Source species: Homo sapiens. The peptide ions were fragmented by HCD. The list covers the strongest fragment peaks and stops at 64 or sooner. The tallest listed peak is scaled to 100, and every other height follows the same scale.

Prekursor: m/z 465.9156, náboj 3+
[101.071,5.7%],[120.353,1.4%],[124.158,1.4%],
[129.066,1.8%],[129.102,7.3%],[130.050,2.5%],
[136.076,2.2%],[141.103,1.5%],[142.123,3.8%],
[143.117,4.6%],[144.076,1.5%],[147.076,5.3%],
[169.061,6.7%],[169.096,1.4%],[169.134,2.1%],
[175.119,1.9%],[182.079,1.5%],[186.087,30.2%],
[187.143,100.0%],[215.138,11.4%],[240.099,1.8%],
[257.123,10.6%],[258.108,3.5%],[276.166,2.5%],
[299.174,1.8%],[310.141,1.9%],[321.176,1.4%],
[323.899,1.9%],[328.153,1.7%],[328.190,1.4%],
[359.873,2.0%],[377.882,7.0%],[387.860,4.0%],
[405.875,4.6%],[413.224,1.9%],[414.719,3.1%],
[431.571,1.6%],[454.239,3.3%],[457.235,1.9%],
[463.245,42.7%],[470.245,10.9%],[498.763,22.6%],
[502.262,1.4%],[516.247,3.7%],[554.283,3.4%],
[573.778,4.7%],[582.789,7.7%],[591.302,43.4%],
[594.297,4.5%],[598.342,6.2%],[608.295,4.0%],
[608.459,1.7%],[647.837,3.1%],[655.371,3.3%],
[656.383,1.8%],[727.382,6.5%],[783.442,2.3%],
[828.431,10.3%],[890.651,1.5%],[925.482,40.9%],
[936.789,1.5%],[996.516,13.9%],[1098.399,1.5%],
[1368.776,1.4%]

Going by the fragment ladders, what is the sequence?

The precursor at m/z 465.9156 with charge 3+ has a neutral mass of 1394.725 Da.

y series from the C-terminal end, starting value H2O + H+ (19.018):
y1 175.119: +156.101 = R
y2 276.166: +101.047 = T
y3 413.224: +137.058 = H
y4 470.245: +57.021 = G
y5 598.342: +128.097 = K
y6 727.382: +129.040 = E
y7 828.431: +101.049 = T
y8 925.482: +97.051 = P
y9 996.516: +71.034 = A
Whole peptide (MH+) minus the last y ion: 399.22 = a gap of unknown composition

The steps fix (399.22 Da)APTEKGHTR, where a mass stands for residues that they leave open.

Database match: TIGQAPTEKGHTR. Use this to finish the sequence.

Gap 399.22 -> TIGQ (399.212)
Peptide mass: 1394.727 Da (calculated).

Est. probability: 99%
Annotated peaks: imm. Q 101.071 | AP-CO internal 141.103 | AP internal 169.096 | y1 175.119 | GQ internal 186.087 | a2 187.143 | b2 215.138 | GQA internal 257.123 | y2 276.166 | y3 413.224 | y7++ 414.719 | y8-H2O++ 454.239 | y8++ 463.245 | y4 470.245 | y9++ 498.763 | y10-NH3++ 554.283 | y11-NH3++ 582.789 | y11++ 591.302 | y5 598.342 | y12++ 647.837 | y6 727.382 | y7 828.431 | y8 925.482 | y9 996.516